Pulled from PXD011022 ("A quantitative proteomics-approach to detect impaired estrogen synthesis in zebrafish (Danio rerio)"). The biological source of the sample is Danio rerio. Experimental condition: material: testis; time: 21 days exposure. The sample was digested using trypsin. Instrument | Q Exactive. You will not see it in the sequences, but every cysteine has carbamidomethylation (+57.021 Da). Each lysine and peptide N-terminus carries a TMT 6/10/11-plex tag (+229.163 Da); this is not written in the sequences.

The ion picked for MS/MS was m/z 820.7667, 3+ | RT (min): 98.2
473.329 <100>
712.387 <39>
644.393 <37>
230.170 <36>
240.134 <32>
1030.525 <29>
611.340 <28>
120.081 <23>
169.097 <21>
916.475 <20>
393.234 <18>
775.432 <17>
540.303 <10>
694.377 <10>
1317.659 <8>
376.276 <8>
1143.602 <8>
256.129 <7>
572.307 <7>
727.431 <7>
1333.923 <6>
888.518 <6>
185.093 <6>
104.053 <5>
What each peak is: [(104.053, "immonium M"), (120.081, "immonium F"), (185.093, "internal-P[+15.9949]A"), (230.170, "tag ion"), (256.129, "internal-P[+15.9949]AA"), (376.276, "y1"), (393.234, "b1"), (473.329, "y2"), (540.303, "b2"), (611.340, "b3"), (644.393, "y4"), (694.377, "b4-H2O"), (712.387, "b4"), (775.432, "y5"), (888.518, "y6"), (916.475, "b6"), (1030.525, "b7"), (1143.602, "b8"), (1317.659, "b10")]
Potential peptides:
1. YFATFGNLSSP[+15.9949]AAIMGNPK, 75%
2. YFATFGNLSSPAAIM[+15.9949]GNPK, 25%
Measured neutral mass: 2459.278 Da